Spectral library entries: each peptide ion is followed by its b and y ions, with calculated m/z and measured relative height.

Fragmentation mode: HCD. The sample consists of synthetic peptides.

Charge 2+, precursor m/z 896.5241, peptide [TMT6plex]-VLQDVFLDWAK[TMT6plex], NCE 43
329.2386, 0.83 = b1
376.2757, 0.55 = y1
442.3227, 0.34 = b2
447.3128, 0.36 = y2
570.3813, 0.18 = b3
633.3922, 0.81 = y3
685.4082, 1.00 = b4
748.4191, 0.24 = y4
784.4766, 0.24 = b5
861.5032, 0.06 = y5
931.5450, 0.17 = b6
1044.6292, 0.05 = b7
1159.6560, 0.06 = b8

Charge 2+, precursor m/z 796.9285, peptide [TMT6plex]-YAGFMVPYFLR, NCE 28
175.1190, 0.49 = y1
393.2336, 0.62 = b1
464.2707, 0.32 = b2
521.2921, 0.18 = b3
668.3605, 0.34 = b4
695.3875, 0.43 = y5
794.4559, 0.16 = y6
799.4010, 0.58 = b5
898.4694, 1.00 = b6
925.4964, 0.21 = y7
1129.5863, 0.36 = y9
1200.6234, 0.45 = y10

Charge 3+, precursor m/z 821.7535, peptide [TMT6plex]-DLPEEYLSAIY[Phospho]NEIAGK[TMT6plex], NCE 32
376.2757, 0.37 = y1
433.2972, 0.69 = y2
458.2812, 0.12 = b2
504.3343, 1.00 = y3
617.4184, 0.37 = y4
644.3310, 0.08 = y9++
684.3766, 0.06 = b4
746.4610, 0.09 = y5
813.4192, 0.42 = b5
860.5039, 0.22 = y6
976.4825, 0.30 = b6
1089.5665, 0.33 = b7
1103.5336, 0.16 = y7
1176.5986, 0.18 = b8
1247.6357, 0.17 = b9
1360.7197, 0.08 = b10

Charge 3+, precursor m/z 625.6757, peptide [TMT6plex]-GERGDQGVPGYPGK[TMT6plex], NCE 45
265.6786, 0.15 = y3++
286.6713, 0.05 = b3++
287.1917, 0.04 = b1
315.1821, 0.01 = b4++
372.6955, 0.51 = b5++
376.2757, 0.28 = y1
416.2343, 0.11 = b2
433.2972, 0.45 = y2
436.7248, 0.11 = b6++
465.2356, 0.27 = b7++
514.7698, 0.08 = b8++
530.3500, 1.00 = y3
563.2961, 0.03 = b9++
572.3354, 0.04 = b3
591.8069, 0.06 = b10++
629.3568, 0.03 = b4
693.4133, 0.08 = y4
744.3838, 0.25 = b5
750.4348, 0.09 = y5
847.4875, 0.13 = y6
872.4424, 0.05 = b6
929.4638, 0.19 = b7
1028.5322, 0.06 = b8
1125.5850, 0.01 = b9
1182.6064, 0.04 = b10

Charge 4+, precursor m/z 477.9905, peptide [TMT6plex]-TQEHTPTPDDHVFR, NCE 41
175.1190, 0.40 = y1
279.6610, 0.19 = y4++
322.1874, 0.43 = y2
331.2179, 0.23 = b1
337.1745, 0.10 = y5++
363.1926, 0.32 = b4++
394.6879, 0.05 = y6++
413.7165, 0.13 = b5++
421.2558, 0.59 = y3
443.2143, 0.26 = y7++
459.2765, 0.52 = b2
462.2429, 0.02 = b6++
493.7382, 0.03 = y8++
512.7667, 0.01 = b7++
558.3147, 0.54 = y4
588.3190, 1.00 = b3
673.3416, 0.26 = y5
725.3780, 0.13 = b4
788.3686, 0.21 = y6
826.4257, 0.04 = b5
885.4213, 0.38 = y7
986.4690, 0.06 = y8
1083.5217, 0.01 = y9

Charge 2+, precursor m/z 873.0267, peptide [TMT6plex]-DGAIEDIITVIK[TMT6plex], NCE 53
345.1971, 0.64 = b1
376.2757, 0.32 = y1
402.2186, 0.71 = b2
473.2557, 0.96 = b3
489.3598, 0.13 = y2
586.3398, 0.30 = b4
588.4282, 0.03 = y3
689.4759, 0.02 = y4
715.3824, 0.19 = b5
830.4093, 1.00 = b6
943.4934, 0.07 = b7
1056.5775, 0.01 = b8

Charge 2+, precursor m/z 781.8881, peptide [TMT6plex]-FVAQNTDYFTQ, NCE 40
147.0764, 0.77 = y1
248.1241, 0.69 = y2
377.2386, 0.78 = b1
476.3070, 1.00 = b2
547.3442, 0.90 = b3
675.4027, 0.71 = b4
789.4457, 0.25 = b5
890.4933, 0.09 = b6
1005.5203, 0.90 = b7
1168.5836, 0.07 = b8

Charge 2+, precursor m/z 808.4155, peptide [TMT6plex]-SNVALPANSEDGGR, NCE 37
175.1190, 0.13 = y1
232.1404, 0.02 = y2
289.1619, 1.00 = y3
317.2022, 0.13 = b1
404.1888, 0.19 = y4
431.2452, 0.28 = b2
530.3136, 0.35 = b3
533.2314, 0.02 = y5
601.3507, 0.76 = b4
620.2634, 0.04 = y6
714.4348, 0.58 = b5
734.3064, 0.03 = y7
805.3435, 0.03 = y8
811.4875, 0.01 = b6
882.5247, 0.04 = b7
902.3962, 0.44 = y9
996.5676, 0.03 = b8
1015.4803, 0.11 = y10
1083.5996, 0.01 = b9
1086.5175, 0.18 = y11
1185.5858, 0.06 = y12
1212.6422, 0.02 = b10
1299.6288, 0.06 = y13
1327.6691, 0.06 = b11

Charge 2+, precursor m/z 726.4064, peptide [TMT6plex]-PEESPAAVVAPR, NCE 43
175.1190, 0.68 = y1
272.1717, 0.97 = y2
327.2230, 0.03 = b1
343.2088, 0.42 = y3
442.2773, 0.24 = y4
456.2656, 0.61 = b2
541.3456, 0.11 = y5
585.3082, 0.58 = b3
612.3828, 0.12 = y6
672.3402, 0.73 = b4
683.4199, 0.05 = y7
769.3929, 0.03 = b5
780.4727, 0.36 = y8
840.4301, 0.64 = b6
867.5047, 0.42 = y9
911.4672, 1.00 = b7
996.5472, 0.23 = y10
1010.5356, 0.39 = b8
1109.6040, 0.08 = b9
1125.5898, 0.08 = y11
1180.6411, 0.02 = b10

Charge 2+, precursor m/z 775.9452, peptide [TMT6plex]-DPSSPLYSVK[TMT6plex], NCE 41
345.1971, 1.00 = b1
376.2757, 0.44 = y1
442.2499, 0.06 = b2
475.3441, 0.18 = y2
529.2819, 0.12 = b3
562.3762, 0.27 = y3
616.3140, 0.20 = b4
713.3668, 0.02 = b5
725.4395, 0.20 = y4
826.4508, 0.12 = b6
838.5236, 0.05 = y5
935.5764, 0.13 = y6
989.5141, 0.06 = b7
1022.6083, 0.03 = y7
1076.5461, 0.04 = b8
1109.6404, 0.02 = y8
1206.6931, 0.05 = y9

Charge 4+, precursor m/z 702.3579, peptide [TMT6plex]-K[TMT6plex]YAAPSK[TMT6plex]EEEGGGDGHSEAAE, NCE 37
148.0604, 0.08 = y1
219.0975, 0.07 = y2
290.1347, 0.02 = y3
294.2177, 0.05 = b1++
375.7494, 0.06 = b2++
411.2679, 0.18 = b3++
446.7865, 0.20 = b4++
478.6410, 0.03 = b7+++
521.6552, 0.05 = b8+++
538.8289, 0.01 = b6++
564.6694, 0.11 = b9+++
587.4281, 0.02 = b1
607.6835, 0.15 = b10+++
626.6907, 0.05 = b11+++
645.6979, 0.05 = b12+++
664.7050, 0.05 = b13+++
703.0474, 0.58 = b14+++
722.0545, 1.00 = b15+++
767.7408, 0.06 = b16+++
796.7515, 0.02 = b17+++
821.5286, 0.02 = b3
892.5657, 0.03 = b4
1054.0674, 0.04 = b14++
1082.5781, 0.06 = b15++

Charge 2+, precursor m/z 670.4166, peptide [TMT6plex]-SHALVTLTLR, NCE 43
175.1190, 1.00 = y1
288.2030, 0.18 = y2
317.2022, 0.59 = b1
369.2290, 0.23 = b5++
389.2507, 0.11 = y3
419.7528, 0.12 = b6++
454.2611, 0.64 = b2
476.2949, 0.02 = b7++
502.3347, 0.10 = y4
512.3191, 0.02 = y9++
525.2983, 1.00 = b3
603.3824, 0.14 = y5
638.3823, 0.65 = b4
702.4509, 0.14 = y6
737.4507, 0.27 = b5
815.5349, 0.20 = y7
838.4984, 0.11 = b6
886.5720, 0.27 = y8
951.5825, 0.02 = b7
1023.6309, 0.14 = y9
1052.6301, 0.01 = b8

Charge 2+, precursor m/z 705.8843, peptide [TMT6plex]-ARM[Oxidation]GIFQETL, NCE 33
132.1019, 0.18 = y1
233.1496, 0.64 = y2
457.3084, 0.09 = b2
461.2625, 0.18 = b6++
525.2918, 0.36 = b7++
589.8131, 1.00 = b8++
640.3370, 0.64 = b9++
921.5178, 0.09 = b6
1178.6189, 0.09 = b8